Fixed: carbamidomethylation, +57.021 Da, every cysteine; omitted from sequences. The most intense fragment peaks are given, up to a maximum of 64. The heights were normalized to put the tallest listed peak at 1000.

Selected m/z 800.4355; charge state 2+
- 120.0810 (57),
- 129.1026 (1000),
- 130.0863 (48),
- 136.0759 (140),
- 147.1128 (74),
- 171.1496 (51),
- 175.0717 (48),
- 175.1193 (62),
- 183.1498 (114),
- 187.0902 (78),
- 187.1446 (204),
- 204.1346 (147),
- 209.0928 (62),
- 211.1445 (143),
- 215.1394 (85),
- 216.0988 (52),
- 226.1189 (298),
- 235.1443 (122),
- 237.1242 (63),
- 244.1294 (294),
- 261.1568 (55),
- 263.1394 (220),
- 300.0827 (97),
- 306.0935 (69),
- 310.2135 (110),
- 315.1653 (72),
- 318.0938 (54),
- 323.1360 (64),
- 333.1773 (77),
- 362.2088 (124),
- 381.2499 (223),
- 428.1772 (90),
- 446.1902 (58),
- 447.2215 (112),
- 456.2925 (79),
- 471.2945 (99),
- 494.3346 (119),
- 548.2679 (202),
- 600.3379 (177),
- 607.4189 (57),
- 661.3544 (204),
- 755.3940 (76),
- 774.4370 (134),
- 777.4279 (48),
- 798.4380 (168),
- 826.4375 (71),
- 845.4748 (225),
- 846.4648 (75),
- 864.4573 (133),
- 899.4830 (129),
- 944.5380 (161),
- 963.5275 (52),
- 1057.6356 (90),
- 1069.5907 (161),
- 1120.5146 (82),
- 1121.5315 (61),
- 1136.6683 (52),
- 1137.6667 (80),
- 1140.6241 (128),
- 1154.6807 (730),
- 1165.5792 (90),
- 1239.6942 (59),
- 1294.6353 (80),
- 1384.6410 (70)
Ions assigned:
m/z 147.1128: y1 +K
m/z 204.1346: y2 +G
m/z 333.1773: y3 +E
m/z 447.2215: y4 +N
m/z 548.2679: y5 +T
m/z 661.3544: y6 +L
m/z 774.4370: y7 +I
m/z 845.4748: y8 +A
m/z 944.5380: y9 +V
m/z 1057.6356: y10 +I
m/z 1154.6807: y11 +P
m/z 318.0938: b3 +DSD
m/z 446.1902: b4 +K
m/z 755.3940: b7 +PIV
m/z 826.4375: b8 +A
m/z 129.1026: y1-H2O
m/z 130.0863: y1-NH3
m/z 315.1653: y3-H2O
m/z 1136.6683: y11-H2O
m/z 300.0827: b3-H2O
m/z 428.1772: b4-H2O
m/z 175.0717: a2
m/z 310.2135: int PIV
m/z 381.2499: int PIVA
m/z 494.3346: int PIVAI
m/z 607.4189: int PIVAIL
What it could be:
1. DSDKPIVAILTNEGK 0.99
PTMs: none | Monoisotopic mass: 1598.8516 Da | Error: +3.1 ppm | Intensity explained: 51% | Cleavages seen: 12 of 14 | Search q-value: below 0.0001 | Neutral mass: 1598.856 Da
Probably mixed in: YVVVAGITPTPLGEGK (2+), giving b2 263.1394, b3 362.2088, y6 600.3379, y8 798.4380, y9 899.4830, y11 1069.5907, y12 1140.6241, y13 1239.6942

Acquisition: Enzyme used for proteolysis: trypsin. Fragmented using HCD.